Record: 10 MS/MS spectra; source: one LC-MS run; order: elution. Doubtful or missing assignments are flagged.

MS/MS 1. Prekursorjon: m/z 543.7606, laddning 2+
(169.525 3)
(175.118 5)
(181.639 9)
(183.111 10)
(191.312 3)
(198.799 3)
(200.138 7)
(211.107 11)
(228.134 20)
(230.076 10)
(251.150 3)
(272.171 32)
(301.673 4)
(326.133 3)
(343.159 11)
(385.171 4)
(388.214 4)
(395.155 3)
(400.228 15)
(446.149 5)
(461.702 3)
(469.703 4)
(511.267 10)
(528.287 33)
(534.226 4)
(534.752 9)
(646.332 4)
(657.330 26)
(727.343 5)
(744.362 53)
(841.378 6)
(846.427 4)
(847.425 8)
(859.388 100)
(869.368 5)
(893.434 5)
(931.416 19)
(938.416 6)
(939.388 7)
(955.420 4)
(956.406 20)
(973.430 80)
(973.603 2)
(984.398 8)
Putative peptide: INDSEQQPR
Match confidence: 0.99
Identified fragments: y7 = 859.388 | y8 = 973.430 | y6 = 744.362 | y4 = 528.287 | y2 = 272.171 | y5 = 657.330 | y8-NH3 = 956.406 | b2 = 228.134 | y3 = 400.228 | b2-NH3 = 211.107 | b3 = 343.159 | int(ND) = 230.076 | prec-H2O^2 = 534.752 | a2 = 200.138 | y7-H2O = 841.378 | y1 = 175.118 | int(NDSE) = 446.149 | y8-H2O = 955.420 | b3-NH3 = 326.133

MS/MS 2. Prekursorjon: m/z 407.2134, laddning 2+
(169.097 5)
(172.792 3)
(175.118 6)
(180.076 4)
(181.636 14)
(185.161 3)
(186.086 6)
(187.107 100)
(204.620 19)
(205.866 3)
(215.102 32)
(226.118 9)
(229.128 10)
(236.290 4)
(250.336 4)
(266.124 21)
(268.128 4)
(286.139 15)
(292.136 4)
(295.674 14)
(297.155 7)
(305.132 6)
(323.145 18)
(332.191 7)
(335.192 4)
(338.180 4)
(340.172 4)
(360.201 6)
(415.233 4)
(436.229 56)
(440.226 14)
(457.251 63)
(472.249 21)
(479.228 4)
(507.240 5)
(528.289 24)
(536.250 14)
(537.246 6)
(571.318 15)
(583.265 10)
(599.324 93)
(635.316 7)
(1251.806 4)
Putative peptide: DVAAPQGR
Match confidence: 0.99
Identified fragments: a2 = 187.107 | y6 = 599.324 | y4 = 457.251 | b2 = 215.102 | y5 = 528.289 | b3 = 286.139 | y4-NH3 = 440.226 | y4^2 = 229.128 | int(PQ) = 226.118 | int(APQ) = 297.155 | int(QG) = 186.086 | y1 = 175.118 | y3 = 360.201 | int(AP) = 169.097 | b3-H2O = 268.128

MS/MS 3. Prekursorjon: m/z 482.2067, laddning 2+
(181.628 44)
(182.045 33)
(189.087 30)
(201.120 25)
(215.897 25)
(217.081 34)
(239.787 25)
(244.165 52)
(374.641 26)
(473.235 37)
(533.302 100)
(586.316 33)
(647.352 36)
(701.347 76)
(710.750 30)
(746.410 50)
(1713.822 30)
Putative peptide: DM[+15.9949]DIDNPK
Match confidence: 0.99
Identified fragments: y6 = 701.347 | y2 = 244.165 | y4 = 473.235 | y5 = 586.316

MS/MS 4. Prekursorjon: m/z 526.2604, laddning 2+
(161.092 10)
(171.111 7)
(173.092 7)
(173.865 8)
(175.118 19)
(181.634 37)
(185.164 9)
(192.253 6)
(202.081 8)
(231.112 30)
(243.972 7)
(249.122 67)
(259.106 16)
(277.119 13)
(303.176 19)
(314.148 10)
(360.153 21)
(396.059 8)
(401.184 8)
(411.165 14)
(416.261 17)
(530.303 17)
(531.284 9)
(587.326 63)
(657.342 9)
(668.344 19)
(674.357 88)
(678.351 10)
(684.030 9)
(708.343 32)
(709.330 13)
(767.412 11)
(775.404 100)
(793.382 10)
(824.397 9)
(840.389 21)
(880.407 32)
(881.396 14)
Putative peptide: EFTSGNLQR
Match confidence: 0.99
Identified fragments: y7 = 775.404 | y6 = 674.357 | a2 = 249.122 | y5 = 587.326 | b3-H2O = 360.153 | y2 = 303.176 | y1 = 175.118 | y3 = 416.261 | y4 = 530.303 | b2-H2O = 259.106 | b2 = 277.119

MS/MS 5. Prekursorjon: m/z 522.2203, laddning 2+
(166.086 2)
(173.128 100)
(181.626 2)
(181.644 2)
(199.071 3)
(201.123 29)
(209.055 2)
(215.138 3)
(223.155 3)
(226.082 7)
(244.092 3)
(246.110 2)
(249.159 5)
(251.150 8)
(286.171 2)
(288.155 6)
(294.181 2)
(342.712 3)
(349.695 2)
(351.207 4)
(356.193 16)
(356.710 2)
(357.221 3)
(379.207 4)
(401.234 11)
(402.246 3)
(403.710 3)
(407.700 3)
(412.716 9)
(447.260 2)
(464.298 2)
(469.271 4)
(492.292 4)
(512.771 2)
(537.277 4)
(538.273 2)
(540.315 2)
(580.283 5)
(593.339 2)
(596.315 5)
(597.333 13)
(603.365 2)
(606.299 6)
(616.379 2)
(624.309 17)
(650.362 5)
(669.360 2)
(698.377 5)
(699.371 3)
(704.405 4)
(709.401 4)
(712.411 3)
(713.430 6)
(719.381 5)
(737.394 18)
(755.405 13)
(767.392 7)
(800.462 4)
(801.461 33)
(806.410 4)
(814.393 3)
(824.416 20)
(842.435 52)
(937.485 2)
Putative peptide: DDDM[+15.9949]SLGKF
Match confidence: 0.30
Identified fragments: y3 = 351.207 | y2 = 294.181 | y1 = 166.086 | y4-NH3 = 447.260

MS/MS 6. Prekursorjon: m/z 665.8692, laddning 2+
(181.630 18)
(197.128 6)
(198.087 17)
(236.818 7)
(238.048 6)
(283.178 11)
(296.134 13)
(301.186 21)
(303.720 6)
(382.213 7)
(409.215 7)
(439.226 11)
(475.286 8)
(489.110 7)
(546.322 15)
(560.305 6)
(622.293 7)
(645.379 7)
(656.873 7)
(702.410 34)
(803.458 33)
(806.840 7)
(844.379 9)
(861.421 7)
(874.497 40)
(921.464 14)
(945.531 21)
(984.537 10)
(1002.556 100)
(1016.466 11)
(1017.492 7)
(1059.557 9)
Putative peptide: GTGIGAATGVATGGLK
Match confidence: 0.90
Identified fragments: y12 = 1002.556 | y10 = 874.497 | y8 = 702.410 | y9 = 803.458 | y11 = 945.531 | b3-H2O = 198.087 | y6 = 546.322 | b6-H2O = 439.226 | y12-H2O = 984.537 | y5 = 475.286

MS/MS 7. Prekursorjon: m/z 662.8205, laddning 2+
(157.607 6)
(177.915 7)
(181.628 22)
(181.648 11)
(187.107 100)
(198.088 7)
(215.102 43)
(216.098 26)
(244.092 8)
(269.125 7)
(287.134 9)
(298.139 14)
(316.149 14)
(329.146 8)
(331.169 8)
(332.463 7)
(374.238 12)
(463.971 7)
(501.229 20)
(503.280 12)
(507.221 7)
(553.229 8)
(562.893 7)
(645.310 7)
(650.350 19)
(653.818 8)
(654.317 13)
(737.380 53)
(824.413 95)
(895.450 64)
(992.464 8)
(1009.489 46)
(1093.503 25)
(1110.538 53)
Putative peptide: DVTNASSFENIK
Match confidence: 0.99
Identified fragments: a2 = 187.107 | y7 = 824.413 | y8 = 895.450 | y10 = 1110.538 | y6 = 737.380 | y9 = 1009.489 | b2 = 215.102 | int(TN) = 216.098 | y10-NH3 = 1093.503 | b5 = 501.229 | y5 = 650.350 | b3 = 316.149 | b3-H2O = 298.139 | y4 = 503.280 | y3 = 374.238 | int(TNA) = 287.134 | y9-NH3 = 992.464 | prec-H2O^2 = 653.818 | int(EN) = 244.092 | int(TN-H2O) = 198.088 | int(TNA-H2O) = 269.125

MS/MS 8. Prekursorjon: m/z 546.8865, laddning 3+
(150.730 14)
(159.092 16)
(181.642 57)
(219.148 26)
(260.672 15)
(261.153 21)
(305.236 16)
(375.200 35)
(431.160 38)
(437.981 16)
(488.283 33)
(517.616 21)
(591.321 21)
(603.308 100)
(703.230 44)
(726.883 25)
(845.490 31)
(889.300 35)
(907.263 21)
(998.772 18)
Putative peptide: DDGHYDWM[+15.9949]DLNGGK
Match confidence: 0.90
Identified fragments: y6 = 603.308 | b6 = 703.230 | y4 = 375.200 | b7 = 889.300 | y5 = 488.283 | y3 = 261.153 | W immonium = 159.092

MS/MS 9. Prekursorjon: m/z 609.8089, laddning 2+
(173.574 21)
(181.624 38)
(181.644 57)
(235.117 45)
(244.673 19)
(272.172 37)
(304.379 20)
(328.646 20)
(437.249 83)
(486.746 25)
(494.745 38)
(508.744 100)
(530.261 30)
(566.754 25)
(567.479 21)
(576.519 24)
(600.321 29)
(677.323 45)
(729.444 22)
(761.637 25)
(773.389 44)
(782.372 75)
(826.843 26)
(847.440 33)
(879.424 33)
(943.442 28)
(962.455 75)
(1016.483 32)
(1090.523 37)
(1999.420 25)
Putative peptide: KFDDLYPHLA
Match confidence: 0.99
Identified fragments: b8^2 = 508.744 | y4 = 437.249 | b6 = 782.372 | y9 = 1090.523 | b7 = 879.424 | b8 = 1016.483 | y8 = 943.442

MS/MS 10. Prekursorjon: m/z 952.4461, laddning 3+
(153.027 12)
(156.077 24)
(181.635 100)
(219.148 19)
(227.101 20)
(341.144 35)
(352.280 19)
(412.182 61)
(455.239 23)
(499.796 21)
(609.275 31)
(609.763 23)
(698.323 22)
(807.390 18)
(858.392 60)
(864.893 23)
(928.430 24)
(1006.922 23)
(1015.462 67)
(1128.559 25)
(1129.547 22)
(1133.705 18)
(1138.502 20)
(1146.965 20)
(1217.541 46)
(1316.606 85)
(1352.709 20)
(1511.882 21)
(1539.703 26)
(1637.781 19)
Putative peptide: VFNGGHM[+15.9949]VPFDVPENALSMVNEWIH
Match confidence: 0.90
Identified fragments: b12 = 1316.606 | y8 = 1015.462 | int(PENA) = 412.182 | b8 = 858.392 | b11 = 1217.541 | int(PEN) = 341.144 | b11^2 = 609.275 | y13 = 1539.703 | y9 = 1128.559 | y7 = 928.430 | y1 = 156.077 | y3 = 455.239 | y5 = 698.323 | int(PE) = 227.101 | a2 = 219.148

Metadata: Sample origin: Saccharomyces cerevisiae. Vacuole isolation from stationary-phase cells; digestion with the Preomics iST kit; label-free DDA on an Orbitrap Eclipse with FAIMS (-45/-65 V); Proteome Discoverer search against UniProt yeast, 1% FDR. The proteins were cleaved with trypsin. Run on Orbitrap Eclipse, fragmented with HCD.